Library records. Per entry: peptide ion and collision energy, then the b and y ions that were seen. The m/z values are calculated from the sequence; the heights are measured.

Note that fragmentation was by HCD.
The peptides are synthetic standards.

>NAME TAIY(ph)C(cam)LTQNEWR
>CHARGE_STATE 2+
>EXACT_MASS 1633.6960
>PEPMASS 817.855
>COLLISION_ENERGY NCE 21
Masse 173.09 Int. 17 b2
Masse 175.12 Int. 58 y1
Masse 286.18 Int. 22 b3
Masse 361.20 Int. 30 y2
Masse 490.24 Int. 26 y3
Masse 529.21 Int. 55 b4
Masse 604.28 Int. 60 y4
Masse 675.27 Int. 21 y9++
Masse 731.81 Int. 82 y10++
Masse 732.34 Int. 100 y5
Masse 802.32 Int. 55 b6
Masse 833.39 Int. 81 y6
Masse 903.37 Int. 21 b7
Masse 946.47 Int. 31 y7
Masse 1031.43 Int. 22 b8
Masse 1106.50 Int. 66 y8
Masse 1274.51 Int. 26 b10
Masse 1349.53 Int. 64 y9

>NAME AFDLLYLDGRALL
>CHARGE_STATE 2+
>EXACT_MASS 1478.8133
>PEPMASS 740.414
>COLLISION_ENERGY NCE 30
Masse 219.11 Int. 15 b2
Masse 245.19 Int. 4 y2
Masse 334.14 Int. 85 b3
Masse 447.22 Int. 29 b4
Masse 472.32 Int. 2 y4
Masse 529.35 Int. 34 y5
Masse 560.31 Int. 12 b5
Masse 582.81 Int. 5 b10++
Masse 644.37 Int. 30 y6
Masse 723.37 Int. 6 b6
Masse 757.46 Int. 47 y7
Masse 920.52 Int. 100 y8
Masse 1033.60 Int. 41 y9
Masse 1146.69 Int. 8 y10
Masse 1164.60 Int. 3 b10
Masse 1235.64 Int. 12 b11
Masse 1261.72 Int. 12 y11

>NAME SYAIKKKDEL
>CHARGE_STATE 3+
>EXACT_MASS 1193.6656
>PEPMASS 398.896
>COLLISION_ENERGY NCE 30
Masse 132.10 Int. 9 y1
Masse 251.10 Int. 13 b2
Masse 261.14 Int. 2 y2
Masse 322.14 Int. 5 b3
Masse 380.73 Int. 26 y6++
Masse 437.27 Int. 24 y7++
Masse 467.77 Int. 3 b8++
Masse 472.79 Int. 100 y8++
Masse 504.27 Int. 10 y4
Masse 532.29 Int. 2 b9++
Masse 554.32 Int. 39 y9++
Masse 632.36 Int. 22 y5
Masse 760.46 Int. 36 y6
Masse 873.54 Int. 6 y7
Masse 944.58 Int. 2 y8